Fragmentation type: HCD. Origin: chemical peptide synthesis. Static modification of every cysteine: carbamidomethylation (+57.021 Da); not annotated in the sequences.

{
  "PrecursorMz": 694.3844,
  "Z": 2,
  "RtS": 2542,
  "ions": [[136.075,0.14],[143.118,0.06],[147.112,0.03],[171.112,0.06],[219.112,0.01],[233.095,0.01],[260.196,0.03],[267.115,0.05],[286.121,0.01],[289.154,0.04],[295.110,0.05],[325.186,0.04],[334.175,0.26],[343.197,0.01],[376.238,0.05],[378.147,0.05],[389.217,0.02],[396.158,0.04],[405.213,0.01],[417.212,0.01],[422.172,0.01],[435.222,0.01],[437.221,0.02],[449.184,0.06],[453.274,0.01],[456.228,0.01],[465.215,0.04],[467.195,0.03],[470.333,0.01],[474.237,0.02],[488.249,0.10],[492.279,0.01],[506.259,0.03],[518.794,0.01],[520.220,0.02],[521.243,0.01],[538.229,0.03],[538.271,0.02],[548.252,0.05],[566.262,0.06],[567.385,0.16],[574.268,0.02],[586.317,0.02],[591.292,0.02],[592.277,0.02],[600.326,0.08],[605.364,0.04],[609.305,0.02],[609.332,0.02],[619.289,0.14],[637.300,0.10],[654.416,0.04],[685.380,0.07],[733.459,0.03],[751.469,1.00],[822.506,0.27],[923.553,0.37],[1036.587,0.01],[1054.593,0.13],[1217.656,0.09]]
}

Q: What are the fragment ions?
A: 751.469 is y7; 923.553 is y9; 822.506 is y8; 334.175 is b3; 567.385 is y5; 619.289 is b6-H2O; 136.075 is imm. Y; 1054.593 is y10; 637.300 is b6; 1217.656 is y11; 600.326 is y11-H2O^2; 685.380 is precursor-H2O^2; 566.262 is b5; 143.118 is a2; 171.112 is b2; 295.110 is internal-YM; 267.115 is internal-YM-CO; 378.147 is internal-YMT-H2O; 376.238 is y7^2; 548.252 is b5-H2O; 396.158 is internal-YMT; 465.215 is b4; 605.364 is internal-PSPPII; 654.416 is y6; 147.112 is y1; 733.459 is y7-H2O; 467.195 is internal-YMTA; 260.196 is y2; 437.221 is a4; 609.305 is a6; 538.271 is a5; 609.332 is y11^2; 453.274 is y9-H2O^2; 518.794 is y10-H2O^2; 492.279 is internal-PSPPI; 1036.587 is y10-H2O; 233.095 is internal-MT; 470.333 is y4

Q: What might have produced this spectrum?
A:
#1 AVYMTAPSPPIIK: high, 99%

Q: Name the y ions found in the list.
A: y1, y2, y4, y5, y6, y7, y8, y9, y10 and y11.

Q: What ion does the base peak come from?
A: The annotation at m/z 751.469 is y7, which stands for the last 7 residues (PSPPIIK), charge 1+.